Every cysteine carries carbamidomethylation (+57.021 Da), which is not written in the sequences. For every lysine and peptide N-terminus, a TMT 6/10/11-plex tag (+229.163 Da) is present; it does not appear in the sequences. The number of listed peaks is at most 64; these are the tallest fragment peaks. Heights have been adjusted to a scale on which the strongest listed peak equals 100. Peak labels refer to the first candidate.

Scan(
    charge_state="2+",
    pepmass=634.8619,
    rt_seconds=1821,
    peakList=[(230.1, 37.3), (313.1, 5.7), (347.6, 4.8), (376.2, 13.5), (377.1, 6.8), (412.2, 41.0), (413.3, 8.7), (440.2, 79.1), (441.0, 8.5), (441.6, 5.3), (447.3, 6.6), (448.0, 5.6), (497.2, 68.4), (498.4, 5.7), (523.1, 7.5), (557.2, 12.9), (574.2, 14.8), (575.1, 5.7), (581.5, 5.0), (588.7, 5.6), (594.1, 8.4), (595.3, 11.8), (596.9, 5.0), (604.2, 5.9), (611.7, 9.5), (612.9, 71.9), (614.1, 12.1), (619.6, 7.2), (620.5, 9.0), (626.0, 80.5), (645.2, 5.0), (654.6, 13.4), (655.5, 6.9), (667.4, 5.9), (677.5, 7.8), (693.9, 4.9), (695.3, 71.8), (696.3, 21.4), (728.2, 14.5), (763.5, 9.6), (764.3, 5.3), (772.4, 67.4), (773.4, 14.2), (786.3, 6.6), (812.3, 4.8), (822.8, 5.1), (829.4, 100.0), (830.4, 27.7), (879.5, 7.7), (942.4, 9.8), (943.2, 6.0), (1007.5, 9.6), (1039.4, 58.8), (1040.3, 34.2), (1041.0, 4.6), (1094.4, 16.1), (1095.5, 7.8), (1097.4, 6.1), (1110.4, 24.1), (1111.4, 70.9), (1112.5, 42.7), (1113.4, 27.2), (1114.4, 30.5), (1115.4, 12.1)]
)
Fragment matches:
mz,ion
574.2,y5
772.4,y7
829.4,y8
942.4,y9
440.2,b2
497.2,b3
695.3,b5
879.5,b7
1007.5,b8
1094.4,b9
557.2,y5-NH3
812.3,y8-NH3
412.2,a2
667.4,a5
626.0,precursor-H2O^2
441.0,b2 M+1
575.1,y5 M+1
696.3,b5 M+1
773.4,y7 M+1
830.4,y8 M+1
943.2,y9 M+1
1095.5,b9 M+1
Match: PLGPTPSQSR
Assignment confidence: 0.99
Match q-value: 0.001 | Residues whose order the peaks leave open: P4-T5, P6-S7

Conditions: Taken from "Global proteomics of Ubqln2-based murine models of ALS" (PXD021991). Organisms in this study: Homo sapiens and Mus musculus. The study asks how loss or mutation of the proteasome shuttle UBQLN2, linked to familial ALS/FTD, changes the proteome of mouse neural tissue. This dataset is one TMT10-plex of hippocampus from Ubqln2 knockout and wild-type littermate male mice. It was split into 12 high-pH reversed-phase fractions, each analysed by SPS-MS3. The sample: material: hippocampus; tmt channels: Ubqln2 knockout and wild type littermates mixed; method: TMT10-plex SPS-MS3, Orbitrap Fusion; fraction: 7. Proteins were cut into peptides with trypsin. Spectra were acquired by CID fragmentation. MS2 resolution: low (0.5 m/z tolerance).